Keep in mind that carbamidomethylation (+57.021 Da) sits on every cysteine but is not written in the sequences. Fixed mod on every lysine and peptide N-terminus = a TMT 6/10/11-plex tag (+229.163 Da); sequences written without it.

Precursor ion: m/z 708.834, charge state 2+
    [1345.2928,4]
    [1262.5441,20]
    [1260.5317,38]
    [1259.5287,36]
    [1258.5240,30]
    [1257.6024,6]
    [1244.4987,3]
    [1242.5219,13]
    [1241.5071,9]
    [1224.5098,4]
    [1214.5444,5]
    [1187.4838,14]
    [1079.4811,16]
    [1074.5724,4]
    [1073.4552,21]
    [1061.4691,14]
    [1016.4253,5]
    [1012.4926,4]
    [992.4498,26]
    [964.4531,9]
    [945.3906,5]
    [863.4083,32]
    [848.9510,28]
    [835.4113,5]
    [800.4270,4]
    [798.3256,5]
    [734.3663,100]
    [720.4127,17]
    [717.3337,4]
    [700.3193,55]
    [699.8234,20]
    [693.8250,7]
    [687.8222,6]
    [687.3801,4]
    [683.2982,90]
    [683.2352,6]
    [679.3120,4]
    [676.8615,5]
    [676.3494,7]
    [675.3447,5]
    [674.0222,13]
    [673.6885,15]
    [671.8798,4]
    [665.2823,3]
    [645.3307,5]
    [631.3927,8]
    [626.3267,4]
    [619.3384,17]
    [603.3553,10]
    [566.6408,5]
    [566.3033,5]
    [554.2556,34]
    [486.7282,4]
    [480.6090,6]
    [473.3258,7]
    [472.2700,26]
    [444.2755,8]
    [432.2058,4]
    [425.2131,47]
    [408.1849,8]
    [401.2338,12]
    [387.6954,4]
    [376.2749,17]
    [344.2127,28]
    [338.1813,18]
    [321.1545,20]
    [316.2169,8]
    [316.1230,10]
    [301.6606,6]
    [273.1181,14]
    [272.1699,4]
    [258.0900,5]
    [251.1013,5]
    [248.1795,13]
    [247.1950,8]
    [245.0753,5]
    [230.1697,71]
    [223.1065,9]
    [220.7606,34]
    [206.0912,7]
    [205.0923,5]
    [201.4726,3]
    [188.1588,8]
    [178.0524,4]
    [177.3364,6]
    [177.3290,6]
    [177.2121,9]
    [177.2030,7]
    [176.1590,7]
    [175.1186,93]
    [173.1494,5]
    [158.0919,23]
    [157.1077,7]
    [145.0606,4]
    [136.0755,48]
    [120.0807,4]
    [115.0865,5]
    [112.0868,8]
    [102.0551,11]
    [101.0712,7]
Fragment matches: 175.1186 is y1 +R | 338.1813 is y2 +Y | 425.2131 is y3 +S | 554.2556 is y4 +E | 683.2982 is y5 +E | 798.3256 is y6 +D | 945.3906 is y7 +F | 1016.4253 is y8 +A | 1073.4552 is y9 +G | 344.2127 is b1 +N | 401.2338 is b2 +G | 472.2700 is b3 +A | 619.3384 is b4 +F | 734.3663 is b5 +D | 863.4083 is b6 +E | 992.4498 is b7 +E | 1079.4811 is b8 +S | 157.1077 is y1-H2O | 158.0919 is y1-NH3 | 321.1545 is y2-NH3 | 408.1849 is y3-NH3 | 665.2823 is y5-H2O | 717.3337 is b5-NH3 | 1061.4691 is b8-H2O | 316.2169 is a1 | 444.2755 is a3 | 835.4113 is a6 | 964.4531 is a7 | 699.8234 is prec-H2O^2 | 700.3193 is prec-NH3^2 | 223.1065 is int SY-CO | 245.0753 is int DE | 251.1013 is int SY | 102.0551 is immonium E | 112.0868 is immonium R-NH3 | 120.0807 is immonium F | 136.0755 is immonium Y | 230.1697 is intact tag
Call: NGAFDEESYR
Match confidence: 99%
PTMs: only the fixed ones; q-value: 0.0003; From protein: 4-hydroxy-tetrahydrodipicolinate synthase (dapA, A0A6P1ZDE2); Species: Oceanidesulfovibrio marinus; Measured neutral mass: 1415.653 Da

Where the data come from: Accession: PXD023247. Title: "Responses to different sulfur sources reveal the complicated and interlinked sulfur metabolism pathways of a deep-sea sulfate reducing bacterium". Sample origin: Oceanidesulfovibrio marinus. Sample conditions: run type: fraction series; strain: CS1; material: cells. The peptides come from proteins digested with trypsin. Setup: Q Exactive Plus, HCD.